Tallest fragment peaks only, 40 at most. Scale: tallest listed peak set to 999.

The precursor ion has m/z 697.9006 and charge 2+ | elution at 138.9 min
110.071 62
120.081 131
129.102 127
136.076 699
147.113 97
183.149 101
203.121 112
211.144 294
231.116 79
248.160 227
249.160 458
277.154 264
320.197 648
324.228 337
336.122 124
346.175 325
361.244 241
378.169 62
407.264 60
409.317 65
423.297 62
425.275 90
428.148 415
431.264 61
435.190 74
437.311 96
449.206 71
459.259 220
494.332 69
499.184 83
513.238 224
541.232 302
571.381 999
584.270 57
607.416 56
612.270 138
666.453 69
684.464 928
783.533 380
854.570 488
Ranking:
1. YLC[Trioxidation]LAVLPLITK, probability 90%
Elemental formula: C65H111N13O18S
Calculated mass: 1393.7891 Da
Error: -1.7 ppm
Matched intensity: 79%
Cleavages seen: 9 of 11
Organism: Mus musculus
Order not shown by the fragments: Y1-L2, P8-L9
What each peak is:
147.113 y(1)
248.160 y(2)
361.244 y(3)
571.381 y(5)
684.464 y(6)
783.533 y(7)
854.570 y(8)
277.154 b(2)
428.148 b(3)
541.232 b(4)
612.270 b(5)
129.102 y(1)-H2O
666.453 y(6)-H2O
249.160 a(2)
513.238 a(4)
584.270 a(5)
183.149 LP-CO internal
211.144 LP internal
324.228 LPL internal
336.122 C[Trioxidation]LA internal
378.169 LC[Trioxidation]L internal
423.297 VLPL internal
425.275 PLIT internal
435.190 C[Trioxidation]LAV internal
437.311 LPLI internal
449.206 LC[Trioxidation]LA internal
136.076 Imm-Y

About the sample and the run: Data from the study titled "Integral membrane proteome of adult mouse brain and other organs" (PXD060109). The sample was obtained from Mus musculus. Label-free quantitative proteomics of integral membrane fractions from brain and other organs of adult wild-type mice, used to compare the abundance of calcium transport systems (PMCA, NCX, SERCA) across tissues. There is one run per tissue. Conditions of this sample: genotype: wild type; material: skeletal muscle; extract: integral membrane fraction (carbonate-extracted); time: adult. Proteolytic enzyme: trypsin.